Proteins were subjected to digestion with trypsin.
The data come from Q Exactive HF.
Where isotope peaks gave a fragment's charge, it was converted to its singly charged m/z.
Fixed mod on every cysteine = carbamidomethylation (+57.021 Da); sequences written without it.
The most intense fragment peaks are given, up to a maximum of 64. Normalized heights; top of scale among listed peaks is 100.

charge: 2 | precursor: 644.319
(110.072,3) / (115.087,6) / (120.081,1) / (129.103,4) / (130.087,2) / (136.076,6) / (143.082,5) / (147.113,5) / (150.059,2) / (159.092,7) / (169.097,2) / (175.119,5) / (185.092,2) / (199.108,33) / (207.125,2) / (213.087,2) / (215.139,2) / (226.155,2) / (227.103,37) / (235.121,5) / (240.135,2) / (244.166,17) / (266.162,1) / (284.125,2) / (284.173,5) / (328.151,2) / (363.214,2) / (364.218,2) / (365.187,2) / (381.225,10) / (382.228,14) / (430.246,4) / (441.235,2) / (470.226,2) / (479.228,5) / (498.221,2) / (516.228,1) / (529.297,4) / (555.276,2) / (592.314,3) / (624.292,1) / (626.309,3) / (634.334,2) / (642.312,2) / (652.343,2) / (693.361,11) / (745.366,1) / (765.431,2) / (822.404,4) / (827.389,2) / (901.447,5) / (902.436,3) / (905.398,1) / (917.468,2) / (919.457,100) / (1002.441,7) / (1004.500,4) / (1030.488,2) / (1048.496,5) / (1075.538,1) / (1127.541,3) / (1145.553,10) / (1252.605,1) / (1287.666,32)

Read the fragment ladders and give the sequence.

The neutral mass is 1286.623 Da for the 2+ precursor at m/z 644.319.

We read the y series from the C-terminus, starting from water plus a proton (19.018):
y1 147.113: +128.095 = K
y3 365.187: +218.074 = a gap that could be A + M(+15.99), or M + S
y4 479.228: +114.041 = N
y5 592.314: +113.086 = L/I
y6 693.361: +101.047 = T
y7 822.404: +129.043 = E
y8 919.457: +97.053 = P
y9 1048.496: +129.039 = E
y10 1145.553: +97.057 = P
Taking the last y ion from MH+ leaves 142.08 = a gap consistent with A + A

With a proton (1.007) as the starting point, the b ladder from the N-terminus reads:
b2 143.082: +142.075 = a gap consistent with A + A
b3 240.135: +97.053 = P

Combined: [142.075 Da]PEPETLN[218.074 Da]K. These steps give only the mass of each gap. I and L are not distinguished.

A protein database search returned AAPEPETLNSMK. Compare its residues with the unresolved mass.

AA accounts for the 142.075 gap (calc. 142.074).
SM accounts for the 218.074 gap (calc. 218.073).
Its calculated mass is 1286.618 Da, and the precursor gives 1286.623.

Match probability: 0.99
Explained peaks: y8 at 919.457 | internal-PE at 227.103 | internal-PE-CO at 199.108 | y6 at 693.361 | y10 at 1145.553 | a2 at 115.087 | y8-H2O at 901.447 | y1 at 147.113 | y9 at 1048.496 | y4 at 479.228 | b2 at 143.082 | y7 at 822.404 | y1-H2O at 129.103 | y5 at 592.314 | y10-H2O at 1127.541 | y8-NH3 at 902.436 | y9-H2O at 1030.488 | y3 at 365.187 | b3 at 240.135 | y1-NH3 at 130.087 | internal-PETLNS at 642.312 | internal-TL at 215.139 | internal-PETL at 441.235 | internal-PETLN at 555.276 | internal-PET at 328.151 | internal-AP at 169.097